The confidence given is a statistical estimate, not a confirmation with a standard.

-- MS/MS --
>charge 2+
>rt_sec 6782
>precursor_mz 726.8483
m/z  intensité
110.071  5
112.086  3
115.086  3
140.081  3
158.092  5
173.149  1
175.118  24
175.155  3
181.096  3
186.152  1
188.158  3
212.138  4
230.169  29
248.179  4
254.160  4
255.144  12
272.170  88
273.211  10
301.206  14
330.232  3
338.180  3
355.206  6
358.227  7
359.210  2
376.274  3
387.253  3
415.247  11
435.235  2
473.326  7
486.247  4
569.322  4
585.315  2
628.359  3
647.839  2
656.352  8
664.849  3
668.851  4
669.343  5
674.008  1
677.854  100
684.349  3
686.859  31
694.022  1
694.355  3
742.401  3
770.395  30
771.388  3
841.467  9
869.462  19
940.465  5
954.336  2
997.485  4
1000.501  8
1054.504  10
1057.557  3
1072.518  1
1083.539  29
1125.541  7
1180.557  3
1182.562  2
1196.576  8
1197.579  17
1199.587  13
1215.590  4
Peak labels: 175.118 [y1 +R] | 272.170 [y2 +P] | 301.206 [b1 +[TMT6plex]-A] | 358.227 [b2 +G] | 415.247 [b3 +G] | 569.322 [b5 +PG] | 656.352 [b6 +S] | 770.395 [b7 +N] | 869.462 [b8 +V] | 1000.501 [b9 +M] | 158.092 [y1-NH3] | 254.160 [y2-H2O] | 255.144 [y2-NH3] | 355.206 [y3-H3PO4] | 486.247 [y4-H3PO4] | 585.315 [y5-H3PO4] | 940.465 [y9-H3PO4] | 997.485 [y10-H3PO4] | 1054.504 [y11-H3PO4] | 1083.539 [b10-H3PO4] | 273.211 [a1] | 330.232 [a2] | 387.253 [a3] | 628.359 [a6] | 742.401 [a7] | 841.467 [a8] | 677.854 [prec-H3PO4(2+)] | 112.086 [immonium R-NH3] | 230.169 [cleaved tag]
Proposed peptide: [TMT6plex]-AGGPGSNVMT[Phospho]PR
Conf.: 99%
Alternatives: -
Bonds covered: 10 of 11 | Species: Chlamydomonas reinhardtii | Measured neutral mass: 1451.682 Da

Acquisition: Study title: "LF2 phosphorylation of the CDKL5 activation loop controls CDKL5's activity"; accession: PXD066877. Sample: Chlamydomonas reinhardtii. Experimental condition: method: TMT 6-plex, Q Exactive Plus. Digestion of the proteins employed trypsin. Peptide fragmentation: HCD.